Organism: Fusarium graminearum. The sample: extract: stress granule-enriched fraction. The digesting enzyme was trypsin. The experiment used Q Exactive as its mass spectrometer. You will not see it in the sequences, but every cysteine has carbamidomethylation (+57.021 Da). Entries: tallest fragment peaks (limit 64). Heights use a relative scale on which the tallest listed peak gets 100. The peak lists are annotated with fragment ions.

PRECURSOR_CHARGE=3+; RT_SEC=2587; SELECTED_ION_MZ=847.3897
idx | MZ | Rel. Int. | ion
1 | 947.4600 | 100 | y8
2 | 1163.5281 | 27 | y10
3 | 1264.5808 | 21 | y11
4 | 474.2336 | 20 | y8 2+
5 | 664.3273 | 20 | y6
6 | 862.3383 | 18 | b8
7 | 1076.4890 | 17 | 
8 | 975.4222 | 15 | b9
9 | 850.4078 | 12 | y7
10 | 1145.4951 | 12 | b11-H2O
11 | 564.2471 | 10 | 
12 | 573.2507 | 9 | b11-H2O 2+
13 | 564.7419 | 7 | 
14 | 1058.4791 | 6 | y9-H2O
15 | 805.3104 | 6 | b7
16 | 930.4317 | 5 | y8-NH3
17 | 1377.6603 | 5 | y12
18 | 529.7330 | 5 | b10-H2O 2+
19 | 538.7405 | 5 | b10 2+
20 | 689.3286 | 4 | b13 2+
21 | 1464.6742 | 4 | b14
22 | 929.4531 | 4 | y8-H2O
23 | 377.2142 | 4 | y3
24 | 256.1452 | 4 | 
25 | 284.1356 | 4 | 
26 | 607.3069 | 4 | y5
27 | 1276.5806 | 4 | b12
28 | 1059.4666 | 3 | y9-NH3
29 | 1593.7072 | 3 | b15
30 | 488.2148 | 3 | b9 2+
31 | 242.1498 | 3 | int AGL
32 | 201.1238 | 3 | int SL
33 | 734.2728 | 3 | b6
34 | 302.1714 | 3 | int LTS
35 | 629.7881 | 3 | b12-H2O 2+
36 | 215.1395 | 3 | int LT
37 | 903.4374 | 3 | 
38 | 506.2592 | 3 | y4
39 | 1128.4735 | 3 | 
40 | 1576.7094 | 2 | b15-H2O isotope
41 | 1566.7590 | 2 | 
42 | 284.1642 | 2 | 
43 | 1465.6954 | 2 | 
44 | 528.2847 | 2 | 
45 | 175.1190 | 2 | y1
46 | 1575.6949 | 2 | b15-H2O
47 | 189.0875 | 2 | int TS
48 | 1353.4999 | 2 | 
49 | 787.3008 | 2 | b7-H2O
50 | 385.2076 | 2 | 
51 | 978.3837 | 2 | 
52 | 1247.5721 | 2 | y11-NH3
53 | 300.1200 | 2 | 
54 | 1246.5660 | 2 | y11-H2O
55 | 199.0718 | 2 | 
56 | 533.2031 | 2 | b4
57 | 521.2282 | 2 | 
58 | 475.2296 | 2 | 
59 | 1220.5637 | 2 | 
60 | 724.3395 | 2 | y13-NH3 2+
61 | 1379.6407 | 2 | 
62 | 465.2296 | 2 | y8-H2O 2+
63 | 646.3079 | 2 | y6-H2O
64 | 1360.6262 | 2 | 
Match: KDCENSAGLTSLTSEPWGTETTR (almost certain, 99%)
Bond coverage: 17 of 22 | Protein: NADH-ubiquinone oxidoreductase 24 kDa subunit, mitochondrial (FUG_LOCUS35063, A0A4U9EL48) | Residues: 278-300 | Protein's organism: Gibberella zeae | Measured neutral mass: 2539.147 Da | Residues whose order the peaks leave open: K1-E4, N5-S6